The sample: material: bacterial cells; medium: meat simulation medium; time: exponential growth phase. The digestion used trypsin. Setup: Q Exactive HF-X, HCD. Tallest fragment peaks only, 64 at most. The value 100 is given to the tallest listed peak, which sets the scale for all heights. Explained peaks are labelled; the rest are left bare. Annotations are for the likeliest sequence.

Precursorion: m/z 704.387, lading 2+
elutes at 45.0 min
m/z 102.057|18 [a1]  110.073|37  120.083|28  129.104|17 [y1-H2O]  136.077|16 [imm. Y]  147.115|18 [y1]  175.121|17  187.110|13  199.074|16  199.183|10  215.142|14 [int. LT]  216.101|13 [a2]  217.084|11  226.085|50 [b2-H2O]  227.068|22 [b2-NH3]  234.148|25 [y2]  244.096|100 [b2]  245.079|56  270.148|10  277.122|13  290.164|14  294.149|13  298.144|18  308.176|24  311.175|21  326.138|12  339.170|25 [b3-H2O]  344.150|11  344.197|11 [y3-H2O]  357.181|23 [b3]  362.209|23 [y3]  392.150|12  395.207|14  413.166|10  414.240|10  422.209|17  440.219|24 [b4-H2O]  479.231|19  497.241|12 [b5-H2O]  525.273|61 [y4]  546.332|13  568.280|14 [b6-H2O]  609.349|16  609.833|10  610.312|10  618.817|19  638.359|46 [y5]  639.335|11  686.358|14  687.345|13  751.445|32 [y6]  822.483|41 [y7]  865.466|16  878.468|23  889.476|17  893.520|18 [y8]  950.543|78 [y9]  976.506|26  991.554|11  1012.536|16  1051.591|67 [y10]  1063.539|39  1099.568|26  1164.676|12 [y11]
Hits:
1. ENLTGAAIIYQSK: 99%
Modifications: none | Elemental formula: C62H102N16O21 | Cleavages seen: 11 of 12 | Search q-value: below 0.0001 | Precursor neutral mass: 1406.759 Da
Probably co-isolated: EDVSSDDLTNALK [z=2] - 245.079 = b2; 344.150 = b3; 546.332 = y5; 889.476 = y8; 976.506 = y9; 1063.539 = y10